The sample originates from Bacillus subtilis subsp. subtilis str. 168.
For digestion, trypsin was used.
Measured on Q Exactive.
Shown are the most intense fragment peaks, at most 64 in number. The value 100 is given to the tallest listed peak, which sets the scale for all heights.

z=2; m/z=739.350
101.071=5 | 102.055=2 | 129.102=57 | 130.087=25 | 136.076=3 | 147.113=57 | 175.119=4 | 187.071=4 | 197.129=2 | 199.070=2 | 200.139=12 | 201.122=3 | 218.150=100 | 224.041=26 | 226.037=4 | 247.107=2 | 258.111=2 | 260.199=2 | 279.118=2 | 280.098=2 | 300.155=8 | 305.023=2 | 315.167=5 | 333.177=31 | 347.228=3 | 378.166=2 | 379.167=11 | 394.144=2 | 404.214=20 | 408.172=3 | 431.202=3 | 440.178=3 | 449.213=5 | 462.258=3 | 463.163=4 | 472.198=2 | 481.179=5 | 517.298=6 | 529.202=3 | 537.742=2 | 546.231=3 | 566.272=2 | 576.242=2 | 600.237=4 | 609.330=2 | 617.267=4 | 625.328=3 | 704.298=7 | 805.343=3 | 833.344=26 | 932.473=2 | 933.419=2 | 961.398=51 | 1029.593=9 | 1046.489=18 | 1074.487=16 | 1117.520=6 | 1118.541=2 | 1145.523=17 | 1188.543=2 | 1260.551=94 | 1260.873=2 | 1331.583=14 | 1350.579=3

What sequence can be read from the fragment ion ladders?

From precursor m/z 739.350 and charge 2+, the neutral mass comes to 1476.685 Da.

y ladder as read from the C-terminus, with water plus a proton (19.018) as the base:
y1 147.113: +128.095 = K
y2 218.150: +71.037 = A
y3 333.177: +115.027 = D
y4 404.214: +71.037 = A
y5 517.298: +113.084 = L/I
y? 932.473: +415.175 = a gap, not read here
Step from the last y ion to MH+: 545.22 = a gap, not read here

b series, read from the N-terminus, starting from a proton (1.007):
b? 431.202: +430.195 = a gap, not read here
b? 546.231: +115.029 = D
b? 617.267: +71.036 = A
b? 704.298: +87.031 = S
b? 833.344: +129.046 = E
b? 961.398: +128.054 = Q
b? 1074.487: +113.089 = L/I
b? 1145.523: +71.036 = A
b? 1260.551: +115.028 = D
b? 1331.583: +71.032 = A
Subtracting water and the last b ion from MH+: 128.10 = K

These steps get as far as <430.195>DASEQLADAK, leaving the gaps open. Mass does not tell L from I, so L stands for either.

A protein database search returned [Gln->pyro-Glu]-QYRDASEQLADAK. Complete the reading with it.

Gap 430.195 -> [Gln->pyro-Glu]-QYR (430.196)
Its calculated mass is 1476.684 Da, and the precursor gives 1476.685.

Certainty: 0.99
Peak assignments: 101.071 [imm Q], 102.055 [imm E], 129.102 [y_1-H2O], 130.087 [y_1-NH3], 136.076 [imm Y], 147.113 [y_1], 187.071 [internal-DA], 200.139 [y_2-H2O], 201.122 [y_2-NH3], 218.150 [y_2], 247.107 [a_2], 300.155 [internal-LAD], 315.167 [y_3-H2O], 333.177 [y_3], 404.214 [y_4], 408.172 [b_7-H2O++], 431.202 [b_3], 472.198 [b_8-H2O++], 517.298 [y_5], 529.202 [b_4-NH3], 537.742 [b_9++], 546.231 [b_4], 600.237 [b_5-NH3], 617.267 [b_5], 704.298 [b_6], 805.343 [a_7], 833.344 [b_7], 932.473 [y_9], 961.398 [b_8], 1046.489 [a_9], 1074.487 [b_9], 1145.523 [b_10], 1260.551 [b_11], 1331.583 [b_12]